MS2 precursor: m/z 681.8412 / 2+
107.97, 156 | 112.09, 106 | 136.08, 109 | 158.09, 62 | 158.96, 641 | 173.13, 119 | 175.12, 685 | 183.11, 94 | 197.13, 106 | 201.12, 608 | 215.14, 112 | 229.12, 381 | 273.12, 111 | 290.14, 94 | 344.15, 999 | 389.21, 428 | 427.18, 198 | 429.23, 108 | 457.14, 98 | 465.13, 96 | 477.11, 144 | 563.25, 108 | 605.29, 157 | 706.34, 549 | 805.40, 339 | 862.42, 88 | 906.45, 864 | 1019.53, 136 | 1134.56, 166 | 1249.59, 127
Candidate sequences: {"IDDITVTTDVDR": "confident, 99%"}
PTMs: none
Molecular formula: C56H95N15O24
Intensity explained: 77%
Bonds covered: 10 of 11
Protein's organism: Rattus norvegicus
Measured neutral mass: 1361.668 Da
Specificity: one end was not made by the enzyme
Order taken from the database: T8-D9
Peak assignments:
107.97, 156 = none | 112.09, 106 = Imm-R-NH3 | 136.08, 109 = none | 158.09, 62 = y1-NH3+ | 158.96, 641 = none | 173.13, 119 = none | 175.12, 685 = y1+ | 183.11, 94 = none | 197.13, 106 = int IT-H2O | 201.12, 608 = a2+ | 215.14, 112 = int IT | 229.12, 381 = b2+ | 273.12, 111 = y2-NH3+ | 290.14, 94 = y2+ | 344.15, 999 = b3+ | 389.21, 428 = y3+ | 427.18, 198 = none | 429.23, 108 = int DITV | 457.14, 98 = none | 465.13, 96 = none | 477.11, 144 = none | 563.25, 108 = none | 605.29, 157 = y5+ | 706.34, 549 = y6+ | 805.40, 339 = y7+ | 862.42, 88 = none | 906.45, 864 = y8+ | 1019.53, 136 = y9+ | 1134.56, 166 = y10+ | 1249.59, 127 = y11+

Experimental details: Sample: Rattus norvegicus. The study defines the protein composition of scent marks deposited by female rats and compares it with voided urine and clitoral gland extracts to identify the tissue origin of scent proteins. Samples come from Brown Norway and Wistar Han laboratory females and from wild-caught females, and were analysed by label-free quantitative proteomics. Sample details: method: nanoLC-MS/MS, data-dependent acquisition, label-free. For digestion, trypsin was used.